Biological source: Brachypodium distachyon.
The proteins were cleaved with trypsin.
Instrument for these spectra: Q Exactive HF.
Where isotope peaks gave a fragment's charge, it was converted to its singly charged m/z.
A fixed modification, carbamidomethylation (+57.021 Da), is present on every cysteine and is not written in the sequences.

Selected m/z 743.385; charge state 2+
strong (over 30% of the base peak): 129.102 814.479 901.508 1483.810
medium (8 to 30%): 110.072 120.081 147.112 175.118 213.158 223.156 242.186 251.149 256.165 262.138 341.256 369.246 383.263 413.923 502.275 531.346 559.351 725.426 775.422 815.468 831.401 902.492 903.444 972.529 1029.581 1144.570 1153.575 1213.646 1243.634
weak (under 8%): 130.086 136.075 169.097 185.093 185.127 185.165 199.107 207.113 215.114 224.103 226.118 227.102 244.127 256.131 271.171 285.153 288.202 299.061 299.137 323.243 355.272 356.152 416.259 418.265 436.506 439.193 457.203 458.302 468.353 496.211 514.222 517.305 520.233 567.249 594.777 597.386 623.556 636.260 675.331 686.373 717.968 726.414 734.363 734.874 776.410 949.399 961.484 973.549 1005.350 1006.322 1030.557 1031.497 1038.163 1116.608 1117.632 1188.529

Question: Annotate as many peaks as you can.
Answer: 175.118 -> y1; 416.259 -> y4; 517.305 -> y5; 814.479 -> y8; 901.508 -> y9; 972.529 -> y10; 1029.581 -> y11; 1116.608 -> y12; 1213.646 -> y13; 457.203 -> b6; 514.222 -> b7; 439.193 -> b6-H2O; 496.211 -> b7-H2O; 567.249 -> b8-H2O; 734.874 -> prec-NH3^2+; 256.131 -> ASP internal

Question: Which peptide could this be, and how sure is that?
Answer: ASGGPSGASPSLTGLAR
How sure: secure
Could also be: -

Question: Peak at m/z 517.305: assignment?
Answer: The signal at m/z 517.305 is annotated y5: the last 5 residues (TGLAR), charge 1+.